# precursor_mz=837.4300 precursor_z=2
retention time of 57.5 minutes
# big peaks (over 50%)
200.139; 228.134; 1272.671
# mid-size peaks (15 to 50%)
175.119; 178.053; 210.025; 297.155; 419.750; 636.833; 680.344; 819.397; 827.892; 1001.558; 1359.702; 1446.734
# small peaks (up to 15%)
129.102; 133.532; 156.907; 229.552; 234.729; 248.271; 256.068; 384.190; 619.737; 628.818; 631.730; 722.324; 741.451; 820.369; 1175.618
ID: NLSSPSSYPPAVNKGR - fairly high, 90%
Calculated mass: 1672.8533 Da
Cleavages seen: 7 of 15
Fragment ions: 1272.671 [y12], 228.134 [b2], 200.139 [a2], 636.833 [y12^2], 1446.734 [y14], 1359.702 [y13], 1001.558 [y9], 297.155 [b3-18], 419.750 [y8^2], 175.119 [y1], 1175.618 [y11], 384.190 [b4-18]

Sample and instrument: The study covers Homo sapiens and Mus musculus. Protein digestion was performed with trypsin. Instrument used: Q Exactive.